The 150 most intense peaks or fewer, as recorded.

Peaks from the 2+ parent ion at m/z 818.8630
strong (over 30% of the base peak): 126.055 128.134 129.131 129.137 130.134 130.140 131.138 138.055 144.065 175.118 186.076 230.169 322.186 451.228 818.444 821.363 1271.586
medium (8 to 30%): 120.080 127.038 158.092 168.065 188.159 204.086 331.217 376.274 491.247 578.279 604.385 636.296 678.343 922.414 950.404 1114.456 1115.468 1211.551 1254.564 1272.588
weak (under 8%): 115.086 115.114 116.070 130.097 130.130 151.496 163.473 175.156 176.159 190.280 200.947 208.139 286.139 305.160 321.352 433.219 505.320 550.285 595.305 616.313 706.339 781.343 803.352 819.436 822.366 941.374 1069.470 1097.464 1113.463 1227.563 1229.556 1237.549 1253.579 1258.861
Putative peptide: (+229.16)-TC(+57.02)SQDEFR and O-linked sugar of composition HexNAc1Hex1 (+365.132 Da), position not fixed by the fragments
Conf.: high, 90%
Neutral mass: 1635.711 Da
Assignments: 120.080 immonium F, 128.134 reporter, 129.131 reporter, 129.137 reporter, 130.130 reporter, 130.134 reporter, 130.140 reporter, 131.138 reporter, 138.055 oxonium HexNAc fragment, 144.065 oxonium HexNAc fragment, 158.092 y1-NH3, 168.065 oxonium HexNAc-2H2O, 175.118 y1, 186.076 oxonium HexNAc-H2O, 204.086 oxonium HexNAc, 230.169 tag ion, 305.160 y2-NH3, 322.186 y2, 331.217 b1, 433.219 y3-H2O, 451.228 y3, 491.247 b2, 550.285 a3, 578.279 b3, 636.296 Y0++, 678.343 a4, 706.339 b4, 781.343 y6, 803.352 b5-H2O, 821.363 b5, 822.366 b5 isotope, 922.414 a6, 941.374 y7, 950.404 b6, 1097.464 b7, 1271.586 Y0, 1272.588 Y0 isotope

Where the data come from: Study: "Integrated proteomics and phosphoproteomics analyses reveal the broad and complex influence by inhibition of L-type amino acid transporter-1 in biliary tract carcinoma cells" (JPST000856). Species: Homo sapiens. Cells treated with JPH203 for 1 day; proteins digested, TMT-labelled, phosphopeptides enriched by immobilized metal affinity chromatography (IMAC) or whole proteome analysed; fractionated; LC-MS/MS on Q Exactive with MS2-based TMT quantitation. Experimental condition: strain: KKU-213; material: biliary tract cancer cells; extract: whole proteome. Proteins were subjected to digestion with trypsin. Tandem mass spectra were obtained on Q Exactive.